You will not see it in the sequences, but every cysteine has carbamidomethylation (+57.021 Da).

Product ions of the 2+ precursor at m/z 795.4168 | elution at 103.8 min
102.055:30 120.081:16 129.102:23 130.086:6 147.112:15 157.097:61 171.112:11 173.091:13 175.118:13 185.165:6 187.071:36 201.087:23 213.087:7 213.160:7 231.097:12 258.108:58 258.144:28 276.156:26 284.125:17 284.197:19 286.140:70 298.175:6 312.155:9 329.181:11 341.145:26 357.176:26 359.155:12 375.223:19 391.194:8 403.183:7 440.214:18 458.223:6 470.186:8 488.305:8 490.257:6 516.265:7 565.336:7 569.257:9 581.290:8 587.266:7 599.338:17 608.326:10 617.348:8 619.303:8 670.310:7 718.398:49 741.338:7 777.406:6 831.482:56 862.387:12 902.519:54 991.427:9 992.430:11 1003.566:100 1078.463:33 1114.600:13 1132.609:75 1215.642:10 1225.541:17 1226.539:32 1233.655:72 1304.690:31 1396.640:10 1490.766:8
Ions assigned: y1+ +K at 147.11, y2+ +E at 276.16, y3+ +V at 375.22, y4+ +L at 488.31, y5+ +T[+27.9949] at 617.35, y6+ +T at 718.40, y7+ +L at 831.48, y8+ +A at 902.52, y9+ +T at 1003.57, y10+ +E at 1132.61, y11+ +T at 1233.66, y12+ +A at 1304.69, y14+ +GE at 1490.77, b2+ +VG at 157.10, b3+ +E at 286.14, b4+ +A at 357.18, b5+ +T at 458.22, b6+ +E at 587.27, y1-NH3+ at 130.09, y5-H2O+ at 599.34, y10-H2O+ at 1114.60, y11-H2O+ at 1215.64, y11-H2O++ at 608.33, b5-H2O+ at 440.21, b6-H2O+ at 569.26, b7-H2O+ at 670.31, b8-H2O+ at 741.34, a2+ at 129.10, a3+ at 258.14, a4+ at 329.18, internal-AT at 173.09, internal-LV-CO at 185.17, internal-GE at 187.07, internal-EA at 201.09, internal-TE-H2O at 213.09, internal-LV at 213.16, internal-TE at 231.10, internal-GEA at 258.11, internal-GEAT at 359.16, internal-ATET at 403.18, immonium E at 102.06
Leading candidate: VGEATETALTT[+27.9949]LVEK (0.85); else something unlisted (0.15)
Modified residues: formylation on T11
Chemical formula: C68H116N16O27
Calculated mass: 1588.8196 Da
Mass error: -0.3 ppm
Bond coverage: 14 of 14
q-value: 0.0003
Protein: Sarcoplasmic/endoplasmic reticulum calcium ATPase 1 (Atp2a1, Q8R429)
Order not shown by the fragments: none

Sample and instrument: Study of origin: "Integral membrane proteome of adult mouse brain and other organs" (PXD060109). The sample analysed here came from Mus musculus. Proteins were proteolysed with trypsin.